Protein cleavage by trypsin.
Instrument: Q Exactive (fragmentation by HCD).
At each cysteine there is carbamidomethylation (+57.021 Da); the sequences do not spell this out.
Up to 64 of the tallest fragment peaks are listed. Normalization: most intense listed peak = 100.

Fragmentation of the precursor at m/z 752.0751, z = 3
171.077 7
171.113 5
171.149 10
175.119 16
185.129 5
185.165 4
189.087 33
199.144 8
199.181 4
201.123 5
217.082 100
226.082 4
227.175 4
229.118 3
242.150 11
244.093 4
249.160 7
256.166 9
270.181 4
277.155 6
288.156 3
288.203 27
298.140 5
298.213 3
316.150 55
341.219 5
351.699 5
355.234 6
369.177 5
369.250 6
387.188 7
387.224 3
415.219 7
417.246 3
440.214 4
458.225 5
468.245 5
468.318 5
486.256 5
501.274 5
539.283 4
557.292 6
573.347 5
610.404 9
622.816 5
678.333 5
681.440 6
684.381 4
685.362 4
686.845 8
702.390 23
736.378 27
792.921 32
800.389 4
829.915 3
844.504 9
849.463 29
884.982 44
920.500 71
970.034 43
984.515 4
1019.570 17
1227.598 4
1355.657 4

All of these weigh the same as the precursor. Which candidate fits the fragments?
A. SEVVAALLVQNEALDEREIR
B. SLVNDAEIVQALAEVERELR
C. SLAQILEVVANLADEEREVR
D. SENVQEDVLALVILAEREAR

Option A.

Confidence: 99%
Peak annotations: 175.119 -> y1, 288.203 -> y2, 417.246 -> y3, 573.347 -> y4, 702.390 -> y5, 351.699 -> y5²⁺, 501.274 -> y8²⁺, 622.816 -> y10²⁺, 686.845 -> y11²⁺, 736.378 -> y12²⁺, 792.921 -> y13²⁺, 849.463 -> y14²⁺, 884.982 -> y15²⁺, 920.500 -> y16²⁺, 970.034 -> y17²⁺, 1019.570 -> y18²⁺, 217.082 -> b2, 316.150 -> b3, 415.219 -> b4, 486.256 -> b5, 557.292 -> b6, 684.381 -> y5-H2O, 685.362 -> y5-NH3, 800.389 -> y6-NH3, 984.515 -> y8-NH3, 1227.598 -> y10-NH3, 1355.657 -> y11-NH3, 678.333 -> y11-NH3²⁺, 298.140 -> b3-H2O, 468.245 -> b5-H2O, 539.283 -> b6-H2O, 189.087 -> a2, 288.156 -> a3, 387.224 -> a4, 171.113 -> internal-VA, 171.149 -> internal-VV-CO, 185.129 -> internal-AL, 199.144 -> internal-VV, 199.181 -> internal-LL-CO, 201.123 -> internal-EV-CO, 226.082 -> internal-NE-H2O, 227.175 -> internal-LL, 229.118 -> internal-EV, 242.150 -> internal-VAA, 244.093 -> internal-NE, 256.166 -> internal-AAL, 270.181 -> internal-VVA, 298.213 -> internal-ALL, 341.219 -> internal-LVQ, 355.234 -> internal-VAAL, 369.250 -> internal-AALL